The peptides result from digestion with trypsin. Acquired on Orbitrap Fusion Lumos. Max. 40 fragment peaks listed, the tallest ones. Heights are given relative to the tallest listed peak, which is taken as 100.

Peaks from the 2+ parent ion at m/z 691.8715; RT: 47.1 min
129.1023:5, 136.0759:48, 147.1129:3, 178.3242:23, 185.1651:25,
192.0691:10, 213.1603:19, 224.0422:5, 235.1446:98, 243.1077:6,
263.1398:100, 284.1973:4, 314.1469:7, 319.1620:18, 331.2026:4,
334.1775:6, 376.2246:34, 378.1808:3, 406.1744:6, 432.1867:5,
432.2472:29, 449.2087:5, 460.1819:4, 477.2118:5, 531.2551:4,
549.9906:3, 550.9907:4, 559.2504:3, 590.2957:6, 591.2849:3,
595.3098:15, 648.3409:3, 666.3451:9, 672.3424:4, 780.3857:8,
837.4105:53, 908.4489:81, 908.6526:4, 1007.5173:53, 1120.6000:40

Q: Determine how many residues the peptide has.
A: A total of 13 residues.

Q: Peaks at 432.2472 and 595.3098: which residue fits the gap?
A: A difference of 163.0626 is observed; it matches tyrosine (Y), residue mass 163.0633.

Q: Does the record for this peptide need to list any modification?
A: None.

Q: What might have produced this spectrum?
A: YVIVAGNAYLGDK [99%]

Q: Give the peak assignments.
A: [(129.1023, "y1-H2O"), (136.0759, "imm Y"), (147.1129, "y1"), (185.1651, "internal-VI-CO"), (213.1603, "internal-VI"), (235.1446, "a2"), (243.1077, "internal-AGN"), (263.1398, "b2"), (284.1973, "internal-IVA"), (314.1469, "internal-AGNA"), (319.1620, "y3"), (334.1775, "internal-YLG"), (376.2246, "b3"), (406.1744, "internal-GNAY"), (432.2472, "y4"), (595.3098, "y5"), (648.3409, "y6-H2O"), (666.3451, "y6"), (780.3857, "y7"), (837.4105, "y8"), (908.4489, "y9"), (1007.5173, "y10"), (1120.6000, "y11")]